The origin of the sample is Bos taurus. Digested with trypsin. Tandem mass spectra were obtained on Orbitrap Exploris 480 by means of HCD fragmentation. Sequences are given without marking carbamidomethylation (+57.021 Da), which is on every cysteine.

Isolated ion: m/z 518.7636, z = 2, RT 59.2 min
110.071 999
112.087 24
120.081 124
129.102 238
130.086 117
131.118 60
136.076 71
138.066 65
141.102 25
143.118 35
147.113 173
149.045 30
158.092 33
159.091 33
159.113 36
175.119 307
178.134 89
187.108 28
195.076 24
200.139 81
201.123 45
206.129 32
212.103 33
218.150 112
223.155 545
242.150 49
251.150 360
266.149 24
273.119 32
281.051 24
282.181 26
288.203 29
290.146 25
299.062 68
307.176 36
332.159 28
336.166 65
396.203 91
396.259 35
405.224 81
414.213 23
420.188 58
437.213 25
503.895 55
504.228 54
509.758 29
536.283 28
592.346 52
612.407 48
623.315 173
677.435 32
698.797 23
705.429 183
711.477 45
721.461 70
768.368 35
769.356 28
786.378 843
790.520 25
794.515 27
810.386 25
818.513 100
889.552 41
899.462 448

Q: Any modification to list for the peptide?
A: Nope.

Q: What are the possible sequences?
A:
  HLYSVFDR | almost certain, 99%

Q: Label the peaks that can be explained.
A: 175.119 is y1, 290.146 is y2, 437.213 is y3, 536.283 is y4, 623.315 is y5, 786.378 is y6, 899.462 is y7, 251.150 is b2, 414.213 is b3, 158.092 is y1-NH3, 273.119 is y2-NH3, 420.188 is y3-NH3, 768.368 is y6-H2O, 769.356 is y6-NH3, 396.203 is b3-H2O, 223.155 is a2, 509.758 is prec-H2O(2+), 159.113 is int SV-CO, 187.108 is int SV, 110.071 is immonium H, 112.087 is immonium R-NH3, 120.081 is immonium F, 136.076 is immonium Y

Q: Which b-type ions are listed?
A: b2 and b3.

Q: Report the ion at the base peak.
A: m/z: 110.071 | Ion: immonium H | Description: the immonium ion of histidine